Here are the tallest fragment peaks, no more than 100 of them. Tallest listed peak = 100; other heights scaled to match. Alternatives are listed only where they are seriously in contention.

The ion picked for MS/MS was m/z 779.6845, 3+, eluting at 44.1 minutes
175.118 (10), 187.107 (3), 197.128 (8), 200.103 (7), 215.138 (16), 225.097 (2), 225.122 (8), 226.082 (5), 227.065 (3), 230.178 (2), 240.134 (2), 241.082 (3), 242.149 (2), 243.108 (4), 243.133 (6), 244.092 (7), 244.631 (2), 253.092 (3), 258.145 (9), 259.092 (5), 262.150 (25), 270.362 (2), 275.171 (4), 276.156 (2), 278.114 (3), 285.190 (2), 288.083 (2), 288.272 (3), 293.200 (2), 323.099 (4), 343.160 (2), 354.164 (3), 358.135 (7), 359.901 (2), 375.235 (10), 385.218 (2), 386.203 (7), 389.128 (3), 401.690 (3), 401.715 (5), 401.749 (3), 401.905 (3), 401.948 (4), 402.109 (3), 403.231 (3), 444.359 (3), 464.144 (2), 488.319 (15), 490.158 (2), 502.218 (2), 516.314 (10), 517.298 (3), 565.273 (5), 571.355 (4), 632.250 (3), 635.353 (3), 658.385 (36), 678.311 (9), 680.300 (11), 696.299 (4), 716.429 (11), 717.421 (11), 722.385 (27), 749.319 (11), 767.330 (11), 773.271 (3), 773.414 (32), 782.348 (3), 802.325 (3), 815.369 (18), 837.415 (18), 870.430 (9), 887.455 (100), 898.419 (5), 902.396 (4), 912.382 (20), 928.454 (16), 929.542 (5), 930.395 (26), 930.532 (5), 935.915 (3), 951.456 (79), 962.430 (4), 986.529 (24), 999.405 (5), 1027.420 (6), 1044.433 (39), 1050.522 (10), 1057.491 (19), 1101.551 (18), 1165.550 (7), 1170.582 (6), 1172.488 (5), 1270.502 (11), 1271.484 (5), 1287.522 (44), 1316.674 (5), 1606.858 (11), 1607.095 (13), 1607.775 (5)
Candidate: AGALDHDSYNQDVNDSM(+15.99)LISR
How sure: confident
Modified residues: oxidation on M17
Formula: C95H149N29O38S
Mass error: -1.0 ppm
Matched intensity: 65%
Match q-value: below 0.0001
Observed mass: 2336.032 Da
Assigned peaks: 175.118 = y1 | 200.103 = b3 | 225.097 = internal-DH-CO | 242.149 = internal-GAL | 243.108 = internal-NQ | 244.092 = internal-QD | 253.092 = internal-DH | 262.150 = y2 | 278.114 = internal-YN | 343.160 = internal-QDV | 358.135 = internal-NQD | 375.235 = y3 | 464.144 = internal-NDSM(+15.99) | 488.319 = y4 | 565.273 = b6 | 571.355 = y5-CH4SO | 635.353 = y5 | 658.385 = y6-CH4SO | 680.300 = b7 | 722.385 = y6 | 749.319 = b8-H2O | 767.330 = b8 | 773.414 = y7-CH4SO | 837.415 = y7 | 887.455 = y8-CH4SO | 902.396 = a9 | 912.382 = b9-H2O | 930.395 = b9 | 951.456 = y8 | 986.529 = y9-CH4SO | 1044.433 = b10 | 1050.522 = y9 | 1101.551 = y10-CH4SO | 1165.550 = y10 | 1172.488 = b11 | 1270.502 = b12-NH3 | 1287.522 = b12

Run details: The sample material stems from Schistosoma mansoni. The sample: material: esophageal fragment of adult worm; time: adult, 45 days after mouse infection. Peptides were produced with trypsin as the protease. These spectra were measured on Q Exactive HF.